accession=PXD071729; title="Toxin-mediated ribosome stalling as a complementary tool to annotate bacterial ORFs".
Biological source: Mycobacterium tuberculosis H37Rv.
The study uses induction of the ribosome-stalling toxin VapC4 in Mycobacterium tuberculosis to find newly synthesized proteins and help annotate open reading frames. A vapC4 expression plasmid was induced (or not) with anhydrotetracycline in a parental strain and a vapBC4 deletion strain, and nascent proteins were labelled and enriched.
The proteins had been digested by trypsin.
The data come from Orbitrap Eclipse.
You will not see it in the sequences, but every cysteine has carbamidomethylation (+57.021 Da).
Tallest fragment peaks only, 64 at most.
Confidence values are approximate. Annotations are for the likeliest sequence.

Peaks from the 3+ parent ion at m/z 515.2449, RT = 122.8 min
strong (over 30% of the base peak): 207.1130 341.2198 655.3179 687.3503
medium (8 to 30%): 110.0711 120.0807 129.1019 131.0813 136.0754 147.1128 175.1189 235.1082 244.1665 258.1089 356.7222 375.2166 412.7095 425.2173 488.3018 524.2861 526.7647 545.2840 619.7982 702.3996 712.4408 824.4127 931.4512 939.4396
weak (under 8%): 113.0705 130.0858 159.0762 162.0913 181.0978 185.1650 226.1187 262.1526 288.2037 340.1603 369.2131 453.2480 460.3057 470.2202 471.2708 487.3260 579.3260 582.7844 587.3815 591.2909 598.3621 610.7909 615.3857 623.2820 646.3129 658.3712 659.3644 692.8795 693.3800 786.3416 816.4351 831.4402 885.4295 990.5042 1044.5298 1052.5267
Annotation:
175.12	y1 +R
262.15	y2 +S
425.22	y3 +Y
524.29	y4 +V
687.35	y5 +Y
824.41	y6 +H
412.71	y6(2+)
939.44	y7 +D
470.22	y7(2+)
1052.53	y8 +L
526.76	y8(2+)
591.29	y9(2+) +E
619.80	y10(2+) +G
655.32	y11(2+) +A
235.11	b2 +SF
610.79	y10-18(2+)
646.31	y11-18(2+)
207.11	a2
258.11	int. AGE
110.07	immonium H
120.08	immonium F
136.08	immonium Y
Call: SFAGELDHYVYSR [0.99]
Mods: none; Mass error: +1.7 ppm; Explained intensity: 56%; Cleavages seen: 11 of 12; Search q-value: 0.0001; From protein: O-succinylhomoserine sulfhydrylase (metZ, P9WGB5); Residues: 57-69; Measured neutral mass: 1542.713 Da